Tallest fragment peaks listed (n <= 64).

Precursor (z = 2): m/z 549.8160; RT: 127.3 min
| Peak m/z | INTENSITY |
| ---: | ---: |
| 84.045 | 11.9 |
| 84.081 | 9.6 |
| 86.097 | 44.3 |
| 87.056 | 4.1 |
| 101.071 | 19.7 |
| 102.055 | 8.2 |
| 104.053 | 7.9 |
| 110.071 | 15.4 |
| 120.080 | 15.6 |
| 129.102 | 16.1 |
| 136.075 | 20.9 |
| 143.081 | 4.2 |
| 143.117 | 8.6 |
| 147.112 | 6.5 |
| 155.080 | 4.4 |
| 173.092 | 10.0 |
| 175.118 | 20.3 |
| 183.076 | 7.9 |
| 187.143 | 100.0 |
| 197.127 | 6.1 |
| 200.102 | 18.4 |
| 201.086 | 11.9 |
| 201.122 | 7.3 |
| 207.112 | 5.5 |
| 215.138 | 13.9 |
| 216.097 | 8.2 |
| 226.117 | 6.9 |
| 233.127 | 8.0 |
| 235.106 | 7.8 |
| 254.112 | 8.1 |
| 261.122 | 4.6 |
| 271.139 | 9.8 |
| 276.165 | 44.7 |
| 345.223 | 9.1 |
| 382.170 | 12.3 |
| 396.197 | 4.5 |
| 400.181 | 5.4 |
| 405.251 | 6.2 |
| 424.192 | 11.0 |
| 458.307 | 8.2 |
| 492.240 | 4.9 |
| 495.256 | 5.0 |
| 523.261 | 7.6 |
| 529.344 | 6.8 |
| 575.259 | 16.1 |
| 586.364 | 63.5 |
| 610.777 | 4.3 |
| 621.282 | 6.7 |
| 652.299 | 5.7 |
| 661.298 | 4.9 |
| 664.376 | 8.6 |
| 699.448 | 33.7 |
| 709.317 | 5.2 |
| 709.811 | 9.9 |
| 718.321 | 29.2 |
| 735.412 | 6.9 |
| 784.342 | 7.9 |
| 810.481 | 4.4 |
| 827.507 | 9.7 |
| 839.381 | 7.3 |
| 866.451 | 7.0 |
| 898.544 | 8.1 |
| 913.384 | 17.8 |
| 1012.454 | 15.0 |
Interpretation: EAAQLGALAVR [secure, 99%]
Modifications: none
Chemical formula: C47H83N15O15
Monoisotopic mass: 1097.6193 Da
Intensity explained: 37%
Bond coverage: 8 of 10
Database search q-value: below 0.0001
Order not shown by the fragments: E1-A2, A9-V10
Peak annotations: 84.045: imm(E-18) | 86.097: imm(L/I) | 101.071: imm(Q) | 102.055: a1 | 173.092: a2 | 175.118: y1 | 183.076: b2-18 | 201.086: b2 | 254.112: b3-18 | 271.139: AAQ internal | 345.223: y3 | 382.170: b4-18 | 400.181: b4 | 458.307: y4 | 495.256: b5-18 | 529.344: y5 | 586.364: y6 | 699.448: y7 | 810.481: y8-17 | 827.507: y8 | 898.544: y9

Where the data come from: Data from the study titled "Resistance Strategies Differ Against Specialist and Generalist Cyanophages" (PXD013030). The study examines how naturally resistant marine Synechococcus cyanobacteria resist infection by specialist and generalist cyanophages, and whether resistance acts outside the cell (blocking entry) or inside it (arrest during infection). Proteomics was run on cyanobacterial cultures infected with cyanophages, plus an uninfected culture. Conditions of this sample: organism: Synechococcus; treatment: cyanophage infection. Digestion was done with trypsin. For these measurements the instrument was Q Exactive and fragmentation was done by HCD.